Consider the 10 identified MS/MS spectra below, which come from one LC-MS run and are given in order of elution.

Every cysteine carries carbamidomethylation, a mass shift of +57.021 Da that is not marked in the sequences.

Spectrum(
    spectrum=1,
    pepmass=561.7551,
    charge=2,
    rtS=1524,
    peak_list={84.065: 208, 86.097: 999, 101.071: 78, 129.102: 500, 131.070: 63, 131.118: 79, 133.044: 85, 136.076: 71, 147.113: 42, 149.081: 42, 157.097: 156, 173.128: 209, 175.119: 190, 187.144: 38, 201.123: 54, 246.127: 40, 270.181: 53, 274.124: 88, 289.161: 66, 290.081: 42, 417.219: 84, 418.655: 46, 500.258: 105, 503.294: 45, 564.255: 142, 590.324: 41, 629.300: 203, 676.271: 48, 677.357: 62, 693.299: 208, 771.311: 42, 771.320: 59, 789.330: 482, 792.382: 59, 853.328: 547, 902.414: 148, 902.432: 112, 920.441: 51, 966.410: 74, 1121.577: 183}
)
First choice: GVICEM[+15.9949]QNR
Confidence: almost certain
Next best: none in contention
Bonds covered: 7 of 8
Assignments: imm. L/I at 86.097 | imm. Q at 101.071 | a_2 at 129.102 | imm. C(cam) at 133.044 | b_2 at 157.097 | y_1 at 175.119 | int. IC-CO at 246.127 | b_3 at 270.181 | int. IC at 274.124 | y_2 at 289.161 | int. CE at 290.081 | y_3 at 417.219 | y_6-NH3²⁺ at 418.655 | y_4-CH4SO at 500.258 | y_4 at 564.255 | y_5-CH4SO at 629.300 | y_5-NH3 at 676.271 | y_5 at 693.299 | y_6-CH4SO at 789.330 | y_6 at 853.328 | y_7-CH4SO at 902.414 | y_7 at 966.410

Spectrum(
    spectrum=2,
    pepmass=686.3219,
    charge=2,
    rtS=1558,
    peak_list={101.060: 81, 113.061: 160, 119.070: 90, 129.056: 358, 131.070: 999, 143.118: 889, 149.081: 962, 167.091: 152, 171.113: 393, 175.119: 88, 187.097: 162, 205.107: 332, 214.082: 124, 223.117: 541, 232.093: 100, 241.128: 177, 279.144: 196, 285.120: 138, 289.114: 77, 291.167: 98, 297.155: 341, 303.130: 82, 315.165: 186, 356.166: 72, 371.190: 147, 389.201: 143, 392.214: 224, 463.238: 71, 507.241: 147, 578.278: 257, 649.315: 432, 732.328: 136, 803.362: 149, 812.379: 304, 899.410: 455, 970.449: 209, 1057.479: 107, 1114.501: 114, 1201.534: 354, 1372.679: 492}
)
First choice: AVSGSASYAADTSGK
Confidence: almost certain
Next best: none in contention
Bonds covered: 11 of 14
Protein: NAD(P)-binding domain-containing protein (LOC112292593, A0A7I4F661)
Location: 197-211
Assignments: a_2 at 143.118 | b_2 at 171.113 | int. SGS-H2O at 214.082 | int. SGS at 232.093 | y_3 at 291.167 | b_4-H2O at 297.155 | int. SGSA at 303.130 | b_4 at 315.165 | y_4 at 392.214 | y_5 at 507.241 | y_6 at 578.278 | y_7 at 649.315 | y_8 at 812.379 | y_9 at 899.410 | y_10 at 970.449 | y_11 at 1057.479 | y_12 at 1114.501 | y_13 at 1201.534

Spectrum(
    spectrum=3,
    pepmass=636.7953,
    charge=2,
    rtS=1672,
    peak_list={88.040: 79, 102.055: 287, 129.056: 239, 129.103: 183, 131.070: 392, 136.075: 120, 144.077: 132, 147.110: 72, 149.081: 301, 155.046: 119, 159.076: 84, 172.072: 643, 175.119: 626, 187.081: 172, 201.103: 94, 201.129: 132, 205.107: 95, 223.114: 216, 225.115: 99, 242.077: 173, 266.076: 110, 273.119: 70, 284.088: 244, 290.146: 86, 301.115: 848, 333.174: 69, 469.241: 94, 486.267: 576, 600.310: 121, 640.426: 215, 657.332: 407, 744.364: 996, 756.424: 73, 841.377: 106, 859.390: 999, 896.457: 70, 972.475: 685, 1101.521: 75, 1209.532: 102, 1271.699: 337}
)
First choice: NGELDSGNPVDR
Confidence: almost certain
Next best: none in contention
Bonds covered: 9 of 11
Assignments: imm. D at 88.040 | imm. E at 102.055 | a_2 at 144.077 | b_2-NH3 at 155.046 | b_2 at 172.072 | y_1 at 175.119 | a_3 at 273.119 | b_3-NH3 at 284.088 | y_2 at 290.146 | b_3 at 301.115 | y_4-NH3 at 469.241 | y_4 at 486.267 | y_5 at 600.310 | y_6 at 657.332 | y_7 at 744.364 | y_8-H2O at 841.377 | y_8 at 859.390 | y_9 at 972.475 | y_10 at 1101.521

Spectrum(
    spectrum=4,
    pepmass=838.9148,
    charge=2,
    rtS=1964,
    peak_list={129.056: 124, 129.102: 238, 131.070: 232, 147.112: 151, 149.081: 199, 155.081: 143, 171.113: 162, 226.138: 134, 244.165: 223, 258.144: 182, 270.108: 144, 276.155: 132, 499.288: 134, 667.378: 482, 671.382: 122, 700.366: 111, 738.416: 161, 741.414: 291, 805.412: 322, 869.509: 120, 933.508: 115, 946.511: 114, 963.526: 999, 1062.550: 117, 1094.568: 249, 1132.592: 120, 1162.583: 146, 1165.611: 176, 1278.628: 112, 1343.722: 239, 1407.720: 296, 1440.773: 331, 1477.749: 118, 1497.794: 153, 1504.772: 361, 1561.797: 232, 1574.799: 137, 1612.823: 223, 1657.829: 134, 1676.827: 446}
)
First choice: DGPPTFEKPAM[+15.9949]TIEK
Confidence: almost certain
Next best: none in contention
Bonds covered: 8 of 14
Protein: Ribulose bisphosphate carboxylase/oxygenase activase, chloroplastic (LOC112292188, A0A2K1JCZ6)
Location: 380-394
Assignments: y_1-H2O at 129.102 | y_1 at 147.112 | y_2-H2O at 258.144 | b_3 at 270.108 | y_2 at 276.155 | int. PPTFEK at 700.366 | y_7-CH4SO at 741.414 | y_7 at 805.412 | y_8-CH4SO at 869.509 | y_8 at 933.508 | y_9 at 1062.550 | y_12-CH4SO at 1343.722 | y_12 at 1407.720 | y_13-CH4SO at 1440.773 | y_14-CH4SO at 1497.794 | y_13 at 1504.772 | y_14 at 1561.797 | precursor at 1676.827
Looks chimeric with: TPGPGTAMPQAPAGPTPK, charge 2, m/z 838.42; its peaks: y_2 at 244.165 | y_5 at 499.288 | y_7 at 667.378 | y_8 at 738.416 | y_10 at 963.526 | y_11 at 1094.568 | y_12 at 1165.611 | y_16 at 1477.749 | y_17 at 1574.799

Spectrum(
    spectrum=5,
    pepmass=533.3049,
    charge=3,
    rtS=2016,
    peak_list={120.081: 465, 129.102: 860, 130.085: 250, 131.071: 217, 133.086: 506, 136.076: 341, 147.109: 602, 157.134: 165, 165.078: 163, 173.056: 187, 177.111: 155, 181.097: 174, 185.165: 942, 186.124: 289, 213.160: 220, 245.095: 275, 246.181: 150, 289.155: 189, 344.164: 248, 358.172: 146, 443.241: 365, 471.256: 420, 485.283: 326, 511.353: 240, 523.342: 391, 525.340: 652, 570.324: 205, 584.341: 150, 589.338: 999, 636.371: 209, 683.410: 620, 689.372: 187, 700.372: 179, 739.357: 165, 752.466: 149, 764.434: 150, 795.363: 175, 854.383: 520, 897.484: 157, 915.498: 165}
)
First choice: VLGKGDLPTQPM[+15.9949]VVK
Confidence: highly likely
Next best: none in contention
Bonds covered: 5 of 14
Assignments: y_1-H2O at 129.102 | y_1-NH3 at 130.085 | a_2 at 185.165 | b_2 at 213.160 | y_2 at 246.181 | int. PM[+15.9949]V at 344.164 | int. GKGD at 358.172 | y_5-CH4SO at 525.340 | b_6 at 570.324 | y_5 at 589.338 | b_7 at 683.410 | y_6-NH3 at 700.372 | y_8-H2O at 897.484 | y_8 at 915.498

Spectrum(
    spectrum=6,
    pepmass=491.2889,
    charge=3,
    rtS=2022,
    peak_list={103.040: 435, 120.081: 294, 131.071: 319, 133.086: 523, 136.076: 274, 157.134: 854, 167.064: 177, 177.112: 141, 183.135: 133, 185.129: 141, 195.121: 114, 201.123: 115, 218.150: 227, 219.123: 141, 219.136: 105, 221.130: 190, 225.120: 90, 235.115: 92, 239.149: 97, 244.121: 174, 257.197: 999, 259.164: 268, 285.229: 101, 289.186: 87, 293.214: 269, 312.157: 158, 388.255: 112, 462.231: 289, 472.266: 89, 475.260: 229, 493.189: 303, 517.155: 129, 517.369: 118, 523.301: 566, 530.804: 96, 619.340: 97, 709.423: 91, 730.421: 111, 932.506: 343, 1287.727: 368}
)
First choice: AIGGLKDQTSIGIAK
Confidence: highly likely
Next best: none in contention
Bonds covered: 5 of 14
Protein: ENTH domain-containing protein (LOC112292669, A0A2K1JBZ0)
Location: 11-25
Assignments: a_2 at 157.134 | b_2 at 185.129 | y_2-NH3 at 201.123 | y_2 at 218.150 | y_4 at 388.255 | y_10²⁺ at 530.804 | b_13-NH3²⁺ at 619.340 | y_9 at 932.506 | y_13 at 1287.727

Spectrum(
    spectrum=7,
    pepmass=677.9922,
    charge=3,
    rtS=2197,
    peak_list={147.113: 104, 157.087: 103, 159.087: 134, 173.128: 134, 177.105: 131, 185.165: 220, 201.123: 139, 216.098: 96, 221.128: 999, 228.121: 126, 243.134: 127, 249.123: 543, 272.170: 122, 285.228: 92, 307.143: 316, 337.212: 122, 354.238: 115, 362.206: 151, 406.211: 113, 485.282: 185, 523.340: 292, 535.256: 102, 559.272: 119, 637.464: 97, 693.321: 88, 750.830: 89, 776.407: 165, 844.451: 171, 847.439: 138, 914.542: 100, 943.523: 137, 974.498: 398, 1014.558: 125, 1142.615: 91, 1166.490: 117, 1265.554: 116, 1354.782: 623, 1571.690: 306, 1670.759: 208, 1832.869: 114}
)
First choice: TFLVADNCHPQTIEVCK
Confidence: almost certain
Next best: none in contention
Bonds covered: 10 of 16
Assignments: y_1 at 147.113 | a_2 at 221.128 | int. IE at 243.134 | b_2 at 249.123 | y_2 at 307.143 | b_3 at 362.206 | y_3 at 406.211 | y_4 at 535.256 | y_11²⁺ at 693.321 | y_12²⁺ at 750.830 | y_8 at 974.498 | y_13 at 1571.690 | y_14 at 1670.759

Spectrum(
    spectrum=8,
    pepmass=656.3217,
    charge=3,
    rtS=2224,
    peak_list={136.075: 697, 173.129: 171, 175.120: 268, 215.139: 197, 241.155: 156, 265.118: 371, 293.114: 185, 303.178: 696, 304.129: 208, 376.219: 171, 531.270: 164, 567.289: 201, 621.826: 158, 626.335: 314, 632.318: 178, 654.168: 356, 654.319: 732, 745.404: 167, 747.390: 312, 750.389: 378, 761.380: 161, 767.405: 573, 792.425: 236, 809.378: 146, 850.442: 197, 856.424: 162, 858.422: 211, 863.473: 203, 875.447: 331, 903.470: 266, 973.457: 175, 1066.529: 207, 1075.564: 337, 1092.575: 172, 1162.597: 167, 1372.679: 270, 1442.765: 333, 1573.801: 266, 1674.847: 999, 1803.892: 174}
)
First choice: YETMTVLRPDITEDQR
Confidence: almost certain
Next best: none in contention
Bonds covered: 9 of 15
Protein: Plastid ribosomal protein S6 (LOC112292745, A0A2K1JDI7)
Location: 101-116
Assignments: imm. Y at 136.075 | y_1 at 175.120 | a_2 at 265.118 | b_2 at 293.114 | y_2 at 303.178 | y_10²⁺ at 621.826 | y_6 at 761.380 | y_8 at 973.457 | y_12 at 1442.765 | y_13 at 1573.801 | y_14 at 1674.847 | y_15 at 1803.892
Looks chimeric with: FSSLQEELSAAK, charge 2, m/z 655.33; its peaks: y_4 at 376.219 | y_7 at 747.390 | y_8 at 875.447 | y_10 at 1075.564 | y_11 at 1162.597

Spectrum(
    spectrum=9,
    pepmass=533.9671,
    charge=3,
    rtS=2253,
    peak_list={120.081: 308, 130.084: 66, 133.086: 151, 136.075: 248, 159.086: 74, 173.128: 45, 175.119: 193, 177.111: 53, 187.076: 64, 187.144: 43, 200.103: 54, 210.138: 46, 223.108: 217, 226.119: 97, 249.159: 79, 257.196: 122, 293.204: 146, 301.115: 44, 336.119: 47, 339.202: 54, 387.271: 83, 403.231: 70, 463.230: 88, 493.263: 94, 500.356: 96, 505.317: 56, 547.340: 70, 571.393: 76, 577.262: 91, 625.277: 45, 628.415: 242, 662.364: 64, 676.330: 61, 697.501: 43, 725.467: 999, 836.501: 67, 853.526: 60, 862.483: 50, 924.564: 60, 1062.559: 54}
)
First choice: IYGDQVAQPGAIIVR
Confidence: almost certain
Next best: none in contention
Bonds covered: 9 of 14
Protein: Large ribosomal subunit protein bL27c (LOC112274372, A9T571)
Location: 72-86
Assignments: imm. Y at 136.075 | y_1 at 175.119 | int. AQ at 200.103 | int. QP at 226.119 | a_2 at 249.159 | int. GDQ at 301.115 | int. YGD at 336.119 | int. PGAI at 339.202 | y_3 at 387.271 | y_4 at 500.356 | y_5 at 571.393 | b_5 at 577.262 | y_6 at 628.415 | b_6 at 676.330 | y_7 at 725.467 | y_8-NH3 at 836.501 | y_8 at 853.526 | y_9 at 924.564

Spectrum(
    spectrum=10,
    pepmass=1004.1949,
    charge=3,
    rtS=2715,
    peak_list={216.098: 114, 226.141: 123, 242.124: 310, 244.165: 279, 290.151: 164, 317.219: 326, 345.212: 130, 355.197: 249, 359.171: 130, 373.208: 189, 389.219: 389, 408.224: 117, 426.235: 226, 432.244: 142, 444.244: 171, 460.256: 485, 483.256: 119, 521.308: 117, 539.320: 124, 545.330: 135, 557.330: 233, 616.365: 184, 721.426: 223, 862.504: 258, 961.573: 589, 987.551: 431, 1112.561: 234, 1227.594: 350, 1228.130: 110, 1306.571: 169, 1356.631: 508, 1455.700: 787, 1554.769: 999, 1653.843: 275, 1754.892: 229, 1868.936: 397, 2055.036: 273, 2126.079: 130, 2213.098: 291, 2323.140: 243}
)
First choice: LAISTALQSASVNTVVVEDFEDKFTTPK
Confidence: almost certain
Next best: none in contention
Bonds covered: 16 of 27
Protein: Large ribosomal subunit protein uL4c (LOC112285614, A0A2K1K8A5)
Location: 172-199
Assignments: int. QS at 216.098 | y_2 at 244.165 | y_3 at 345.212 | int. AIST at 373.208 | y_8²⁺ at 483.256 | b_6-H2O at 539.320 | b_6 at 557.330 | y_6 at 721.426 | y_9 at 1112.561 | y_10 at 1227.594 | y_11 at 1356.631 | y_12 at 1455.700 | y_13 at 1554.769 | y_14 at 1653.843 | y_15 at 1754.892 | y_16 at 1868.936 | y_18 at 2055.036 | y_19 at 2126.079 | y_20 at 2213.098 | y_21-H2O at 2323.140

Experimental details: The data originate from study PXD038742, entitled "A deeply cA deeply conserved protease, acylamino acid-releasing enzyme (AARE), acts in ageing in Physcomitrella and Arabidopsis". The sample: organism: Physcomitrella patens. Proteins were digested with trypsin. Tandem mass spectra were obtained on Q Exactive.